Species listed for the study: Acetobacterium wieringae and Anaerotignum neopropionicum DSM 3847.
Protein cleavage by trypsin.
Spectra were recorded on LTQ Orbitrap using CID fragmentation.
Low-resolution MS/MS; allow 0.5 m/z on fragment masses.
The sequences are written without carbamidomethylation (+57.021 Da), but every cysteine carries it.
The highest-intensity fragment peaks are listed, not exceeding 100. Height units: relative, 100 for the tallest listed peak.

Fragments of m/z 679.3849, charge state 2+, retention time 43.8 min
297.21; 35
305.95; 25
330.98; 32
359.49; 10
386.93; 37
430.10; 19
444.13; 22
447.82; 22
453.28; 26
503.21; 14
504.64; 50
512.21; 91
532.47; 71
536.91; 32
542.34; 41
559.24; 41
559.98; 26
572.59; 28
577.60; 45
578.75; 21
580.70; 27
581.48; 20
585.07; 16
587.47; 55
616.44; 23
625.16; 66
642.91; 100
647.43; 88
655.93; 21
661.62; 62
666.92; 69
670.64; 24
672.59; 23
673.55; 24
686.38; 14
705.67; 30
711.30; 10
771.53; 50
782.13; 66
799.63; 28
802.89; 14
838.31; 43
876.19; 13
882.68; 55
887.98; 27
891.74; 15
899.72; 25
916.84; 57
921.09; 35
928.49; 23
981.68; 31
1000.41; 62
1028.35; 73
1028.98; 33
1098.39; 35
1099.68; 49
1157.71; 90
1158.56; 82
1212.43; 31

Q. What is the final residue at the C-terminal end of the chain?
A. That is lysine (K).

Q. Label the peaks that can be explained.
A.
y4+	430.10
y5+	559.24
b5+	587.47
prec-H2O++	670.64
y6+	672.59
b6+	686.38
y7+	771.53
b7+	799.63
y8+	899.72
b8+	928.49
y9+	1028.35
b10+	1098.39
y10+	1157.71
y10+ iso1	1158.56

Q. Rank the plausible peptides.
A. VTEEQVIEAVIK
Assignment confidence: very high